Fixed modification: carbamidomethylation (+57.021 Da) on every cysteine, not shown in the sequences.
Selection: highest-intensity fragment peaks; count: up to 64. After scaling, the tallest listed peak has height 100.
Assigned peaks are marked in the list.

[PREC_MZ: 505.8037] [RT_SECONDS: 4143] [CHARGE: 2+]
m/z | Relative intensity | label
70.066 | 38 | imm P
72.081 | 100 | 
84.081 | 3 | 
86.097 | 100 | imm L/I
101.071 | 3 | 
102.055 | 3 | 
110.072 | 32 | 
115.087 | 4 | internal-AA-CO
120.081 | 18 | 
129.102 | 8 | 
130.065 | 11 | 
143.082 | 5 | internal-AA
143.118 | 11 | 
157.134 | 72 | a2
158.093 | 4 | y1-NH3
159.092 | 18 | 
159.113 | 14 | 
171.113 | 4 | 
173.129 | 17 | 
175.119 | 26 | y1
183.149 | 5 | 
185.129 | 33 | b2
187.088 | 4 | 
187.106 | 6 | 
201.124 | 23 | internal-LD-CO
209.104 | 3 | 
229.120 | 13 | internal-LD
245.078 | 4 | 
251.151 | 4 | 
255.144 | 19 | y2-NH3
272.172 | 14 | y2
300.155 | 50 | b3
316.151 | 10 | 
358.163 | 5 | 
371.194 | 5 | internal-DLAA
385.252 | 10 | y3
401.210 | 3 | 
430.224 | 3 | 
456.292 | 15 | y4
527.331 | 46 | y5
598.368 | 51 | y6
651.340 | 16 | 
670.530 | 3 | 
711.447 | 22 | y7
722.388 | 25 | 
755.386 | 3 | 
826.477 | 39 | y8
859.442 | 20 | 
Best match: ALDLAAALPR (more likely than not) / ALDIAAAIPR (less likely)
The I/L forms fit the peaks equally well.

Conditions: The sample is from Microbacterium sp. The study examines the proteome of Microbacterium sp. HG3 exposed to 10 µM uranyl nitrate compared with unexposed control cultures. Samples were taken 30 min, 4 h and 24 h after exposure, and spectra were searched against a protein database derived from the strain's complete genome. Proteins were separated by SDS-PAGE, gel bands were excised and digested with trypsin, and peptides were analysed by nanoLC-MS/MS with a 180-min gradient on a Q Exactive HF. Sample details: strain: HG3. Proteins were cut into peptides with trypsin. Acquisition instrument: Q Exactive HF.